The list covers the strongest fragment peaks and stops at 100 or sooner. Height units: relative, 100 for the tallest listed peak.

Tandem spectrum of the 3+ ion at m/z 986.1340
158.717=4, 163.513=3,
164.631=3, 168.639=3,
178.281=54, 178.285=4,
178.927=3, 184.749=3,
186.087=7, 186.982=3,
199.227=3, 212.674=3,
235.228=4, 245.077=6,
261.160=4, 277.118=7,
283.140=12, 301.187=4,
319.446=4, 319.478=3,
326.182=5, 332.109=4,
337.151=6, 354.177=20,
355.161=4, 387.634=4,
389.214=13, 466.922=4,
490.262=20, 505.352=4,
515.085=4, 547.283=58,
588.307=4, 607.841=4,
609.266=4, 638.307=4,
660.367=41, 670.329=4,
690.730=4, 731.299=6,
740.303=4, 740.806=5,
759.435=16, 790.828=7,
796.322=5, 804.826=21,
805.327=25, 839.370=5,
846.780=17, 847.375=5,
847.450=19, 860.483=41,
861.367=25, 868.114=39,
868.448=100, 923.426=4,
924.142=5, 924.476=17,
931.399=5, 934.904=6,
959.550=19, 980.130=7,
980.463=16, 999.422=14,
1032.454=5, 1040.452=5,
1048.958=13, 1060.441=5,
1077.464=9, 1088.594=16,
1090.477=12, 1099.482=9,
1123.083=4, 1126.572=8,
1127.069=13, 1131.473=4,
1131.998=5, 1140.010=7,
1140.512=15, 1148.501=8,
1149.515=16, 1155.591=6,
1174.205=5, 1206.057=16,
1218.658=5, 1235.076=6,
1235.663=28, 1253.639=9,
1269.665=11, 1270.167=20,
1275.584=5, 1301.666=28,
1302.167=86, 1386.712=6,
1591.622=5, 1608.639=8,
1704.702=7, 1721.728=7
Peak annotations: 389.214 y3, 490.262 y4, 547.283 y5, 660.367 y6, 759.435 y7, 860.483 y8, 959.550 y9, 1088.594 y10, 1235.663 y11, 670.329 b6, 1077.464 b9, 1148.501 b10, 740.303 b13 2+, 1608.639 b14, 804.826 b14 2+, 1721.728 b15, 861.367 b15 2+, 934.904 b16 2+, 999.422 b17 2+, 1048.958 b18 2+, 1099.482 b19 2+, 931.399 b8-NH3, 1060.441 b9-NH3, 1131.473 b10-NH3, 609.266 b11-H2O 2+, 731.299 b13-H2O 2+, 1591.622 b14-NH3, 1704.702 b15-NH3, 1040.452 b18-NH3 2+, 1090.477 b19-H2O 2+, 1140.010 b20-H2O 2+, 1140.512 b20-NH3 2+, 1275.584 b23-H2O 2+, 980.130 prec-H2O 3+, 980.463 prec-NH3 3+, 245.077 internal DE, 261.160 internal IF, 277.118 internal FE, 332.109 internal SED, 740.806 b13 2+ isotope, 805.327 b14 2+ isotope
Candidate: QLGHAYYDEASEDEIFEVTVIGTNQK (confidence 99%)
PTMs: none
Chemical formula: C130H194N32O47
Precursor error: +0.9 ppm
Explained intensity: 45%
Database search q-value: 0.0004
Source protein: Cell division protein FtsA (ftsA, P28264)
Organism: Bacillus subtilis
Measured neutral mass: 2955.380 Da
Order not fixed by the main ion series: Q1-Y6, Y7-E9, S11-D13, N24-K26

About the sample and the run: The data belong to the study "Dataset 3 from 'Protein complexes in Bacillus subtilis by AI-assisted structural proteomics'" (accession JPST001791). Source organism: Bacillus subtilis subsp. subtilis str. 168. Sample conditions: strain: 168; material: cells, soluble proteome; treatment: in-cell crosslinking with DSSO; extract: crosslinked peptides enriched by cation exchange and size exclusion chromatography. Protease for the digest: trypsin. Spectra from Orbitrap Fusion Lumos.